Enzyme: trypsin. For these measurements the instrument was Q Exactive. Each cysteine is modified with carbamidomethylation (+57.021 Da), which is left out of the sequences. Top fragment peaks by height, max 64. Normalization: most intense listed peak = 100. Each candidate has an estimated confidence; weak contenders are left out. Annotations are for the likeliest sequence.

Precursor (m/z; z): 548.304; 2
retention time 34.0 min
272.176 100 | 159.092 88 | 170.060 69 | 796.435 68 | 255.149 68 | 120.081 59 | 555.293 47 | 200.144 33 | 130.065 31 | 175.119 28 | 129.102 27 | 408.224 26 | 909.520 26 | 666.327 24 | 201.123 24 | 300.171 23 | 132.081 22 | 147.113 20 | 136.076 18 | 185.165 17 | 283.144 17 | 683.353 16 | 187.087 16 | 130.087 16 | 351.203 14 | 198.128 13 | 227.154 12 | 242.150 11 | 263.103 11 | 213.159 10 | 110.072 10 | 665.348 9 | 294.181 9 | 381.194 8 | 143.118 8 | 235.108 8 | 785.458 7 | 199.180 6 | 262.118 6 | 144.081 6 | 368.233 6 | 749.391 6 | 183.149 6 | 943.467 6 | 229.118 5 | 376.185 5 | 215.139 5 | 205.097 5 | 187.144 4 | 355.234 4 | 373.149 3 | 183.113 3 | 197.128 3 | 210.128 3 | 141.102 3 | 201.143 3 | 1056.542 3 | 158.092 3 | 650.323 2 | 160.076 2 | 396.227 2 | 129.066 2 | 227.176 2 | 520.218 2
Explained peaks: {"120.081": "F immonium", "129.102": "y1-H2O", "130.087": "y1-NH3", "147.113": "y1", "159.092": "W immonium", "199.180": "int. LL-CO", "205.097": "int. FG", "227.176": "int. LL", "242.150": "int. LQ", "262.118": "int. FGG", "272.176": "a2", "294.181": "y2", "300.171": "b2", "351.203": "y3", "355.234": "int. LLQ", "408.224": "y4", "555.293": "y5", "666.327": "y6-NH3", "683.353": "y6", "796.435": "y7", "909.520": "y8"}
Peptide matches:
- WLLQFGGFK (high)
Molecular formula: C56H78N12O11; Matched intensity: 53%; Backbone bonds with an ion: 8 of 8; Precursor neutral mass: 1094.593 Da; Residues whose order the peaks leave open: none